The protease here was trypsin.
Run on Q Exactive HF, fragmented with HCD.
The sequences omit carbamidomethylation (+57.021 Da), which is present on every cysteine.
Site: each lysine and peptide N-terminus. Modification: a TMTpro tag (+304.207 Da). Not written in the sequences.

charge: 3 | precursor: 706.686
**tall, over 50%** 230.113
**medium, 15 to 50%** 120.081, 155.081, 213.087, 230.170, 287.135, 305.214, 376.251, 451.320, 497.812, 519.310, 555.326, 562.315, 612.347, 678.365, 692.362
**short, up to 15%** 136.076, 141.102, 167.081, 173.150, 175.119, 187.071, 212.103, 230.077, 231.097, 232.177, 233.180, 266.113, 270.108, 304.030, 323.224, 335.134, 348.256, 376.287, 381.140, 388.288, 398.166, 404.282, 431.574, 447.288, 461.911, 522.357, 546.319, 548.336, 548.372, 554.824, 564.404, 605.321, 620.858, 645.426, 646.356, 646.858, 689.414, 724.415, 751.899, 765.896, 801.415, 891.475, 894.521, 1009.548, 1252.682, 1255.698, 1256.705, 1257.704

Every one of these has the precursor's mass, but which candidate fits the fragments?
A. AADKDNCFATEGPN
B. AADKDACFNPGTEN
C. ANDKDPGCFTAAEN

Option A, AADKDNCFATEGPN. Series b and y, matched ions: 11 for A, 6 for B and 3 for C.

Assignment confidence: very strong, 99%
Fragment annotation:
- 230.113: y2+
- 287.135: y3+
- 376.251: b1+
- 447.288: b2+
- 562.315: b3+
- 497.812: b4++
- 555.326: b5++
- 612.347: b6++
- 692.362: b7++
- 765.896: b8++
- 801.415: b9++
- 212.103: y2-H2O+
- 213.087: y2-NH3+
- 270.108: y3-NH3+
- 398.166: y4-H2O+
- 546.319: b5-H2O++
- 348.256: a1+
- 155.081: int(GP)
- 187.071: int(AD)
- 230.077: int(DN)
- 231.097: int(TE)
- 548.336: int(DK)
- 120.081: imm. F
- 305.214: whole tag